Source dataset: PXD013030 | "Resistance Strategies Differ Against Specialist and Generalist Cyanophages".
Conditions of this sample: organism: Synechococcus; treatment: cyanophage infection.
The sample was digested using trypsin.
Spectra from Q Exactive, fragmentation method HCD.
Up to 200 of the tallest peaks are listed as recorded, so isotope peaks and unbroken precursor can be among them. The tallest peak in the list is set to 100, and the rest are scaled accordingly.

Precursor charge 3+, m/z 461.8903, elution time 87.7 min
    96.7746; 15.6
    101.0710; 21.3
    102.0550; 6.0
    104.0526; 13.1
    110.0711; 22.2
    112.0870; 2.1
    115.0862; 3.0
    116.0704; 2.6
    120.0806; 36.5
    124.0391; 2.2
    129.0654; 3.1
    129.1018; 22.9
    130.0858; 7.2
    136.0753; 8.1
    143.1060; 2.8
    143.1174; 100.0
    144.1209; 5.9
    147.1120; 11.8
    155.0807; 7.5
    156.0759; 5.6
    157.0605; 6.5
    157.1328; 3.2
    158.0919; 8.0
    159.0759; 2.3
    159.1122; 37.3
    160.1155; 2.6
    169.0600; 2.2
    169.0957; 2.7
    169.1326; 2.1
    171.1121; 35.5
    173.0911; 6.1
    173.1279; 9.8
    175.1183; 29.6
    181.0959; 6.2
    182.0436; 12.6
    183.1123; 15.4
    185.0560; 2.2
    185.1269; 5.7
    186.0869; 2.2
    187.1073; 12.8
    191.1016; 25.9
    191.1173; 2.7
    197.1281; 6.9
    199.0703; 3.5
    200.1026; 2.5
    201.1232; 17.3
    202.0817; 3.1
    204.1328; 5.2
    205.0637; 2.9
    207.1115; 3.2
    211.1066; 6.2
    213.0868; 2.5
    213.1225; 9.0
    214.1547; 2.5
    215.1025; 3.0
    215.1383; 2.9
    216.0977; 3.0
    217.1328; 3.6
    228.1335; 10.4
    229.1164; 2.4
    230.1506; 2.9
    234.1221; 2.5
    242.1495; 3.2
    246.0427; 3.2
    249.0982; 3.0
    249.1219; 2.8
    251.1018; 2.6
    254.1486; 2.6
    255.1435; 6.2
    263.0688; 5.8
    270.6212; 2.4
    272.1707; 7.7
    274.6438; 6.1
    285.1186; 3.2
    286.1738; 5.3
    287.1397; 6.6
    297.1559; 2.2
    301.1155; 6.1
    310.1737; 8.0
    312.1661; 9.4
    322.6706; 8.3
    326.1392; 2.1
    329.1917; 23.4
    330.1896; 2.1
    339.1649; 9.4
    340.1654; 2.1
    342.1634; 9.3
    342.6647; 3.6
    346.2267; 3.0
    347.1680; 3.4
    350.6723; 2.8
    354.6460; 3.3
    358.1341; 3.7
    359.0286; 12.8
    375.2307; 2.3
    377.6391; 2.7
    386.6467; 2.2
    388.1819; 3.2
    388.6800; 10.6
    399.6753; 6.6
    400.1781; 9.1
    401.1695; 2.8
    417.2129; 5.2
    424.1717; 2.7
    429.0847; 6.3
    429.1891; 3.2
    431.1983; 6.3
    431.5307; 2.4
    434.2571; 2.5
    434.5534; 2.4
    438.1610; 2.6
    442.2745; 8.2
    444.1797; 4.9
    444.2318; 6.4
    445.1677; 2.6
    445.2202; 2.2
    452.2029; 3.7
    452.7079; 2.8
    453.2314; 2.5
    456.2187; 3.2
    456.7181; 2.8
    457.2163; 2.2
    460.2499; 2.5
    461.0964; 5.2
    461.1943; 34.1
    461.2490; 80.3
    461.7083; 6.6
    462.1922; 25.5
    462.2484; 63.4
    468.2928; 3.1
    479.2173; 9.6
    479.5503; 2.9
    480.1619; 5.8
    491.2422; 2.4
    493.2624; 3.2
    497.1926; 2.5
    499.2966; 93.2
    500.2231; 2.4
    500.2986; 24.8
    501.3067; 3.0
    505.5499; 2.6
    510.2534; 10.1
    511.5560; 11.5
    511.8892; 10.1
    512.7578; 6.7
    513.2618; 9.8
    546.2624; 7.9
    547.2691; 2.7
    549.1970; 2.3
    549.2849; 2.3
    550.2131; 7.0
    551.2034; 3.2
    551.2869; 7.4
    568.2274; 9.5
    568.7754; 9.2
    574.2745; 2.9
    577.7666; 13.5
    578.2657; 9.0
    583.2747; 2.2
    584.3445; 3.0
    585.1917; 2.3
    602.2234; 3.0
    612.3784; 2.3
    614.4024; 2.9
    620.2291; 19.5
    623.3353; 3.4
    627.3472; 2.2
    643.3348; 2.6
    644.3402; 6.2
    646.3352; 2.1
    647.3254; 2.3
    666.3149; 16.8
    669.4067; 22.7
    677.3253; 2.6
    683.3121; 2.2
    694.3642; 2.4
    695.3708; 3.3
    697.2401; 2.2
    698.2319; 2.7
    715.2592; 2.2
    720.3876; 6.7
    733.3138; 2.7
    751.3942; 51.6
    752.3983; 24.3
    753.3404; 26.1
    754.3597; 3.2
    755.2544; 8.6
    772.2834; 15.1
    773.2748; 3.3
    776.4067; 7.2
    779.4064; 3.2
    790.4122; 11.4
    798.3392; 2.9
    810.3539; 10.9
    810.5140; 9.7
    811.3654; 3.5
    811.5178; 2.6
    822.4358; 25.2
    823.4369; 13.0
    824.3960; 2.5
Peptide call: QHC[Carbamidomethyl]AAM[Oxidation]GIGIGPR
Posterior probability: 99%
PTMs: carbamidomethylation on C3 and oxidation on M6 | Formula: C56H94N20O17S2 | Monoisotopic mass: 1382.6547 Da | Precursor mass error: -4.1 ppm | Intensity explained: 22% | Cleavages seen: 9 of 12 | Order not fixed by the main ion series: Q1-A4
Annotation: 499.2966 (y5), 175.1183 (y1), 500.2986 (y5 isotope), 329.1917 (y3), 669.4067 (y7), 110.0711 (Imm-H), 101.0710 (a1), 772.2834 (b7), 104.0526 (Imm-M), 228.1335 (int(GIG)), 568.2274 (b5), 312.1661 (y3-NH3), 755.2544 (b7-NH3), 442.2745 (y4), 158.0919 (y1-NH3), 272.1707 (y2), 550.2131 (b5-H2O), 255.1435 (y2-NH3), 480.1619 (b4-NH3), 358.1341 (b6++), 456.2187 (precursor-NH3+++), 551.2034 (b5-NH3), 501.3067 (y5 2nd isotope), 249.0982 (b4++), 377.6391 (b7-H2O++), 698.2319 (b6-NH3), 497.1926 (b4), 612.3784 (y6), 715.2592 (b6), 386.6467 (b7++), 112.0870 (Imm-R-NH3)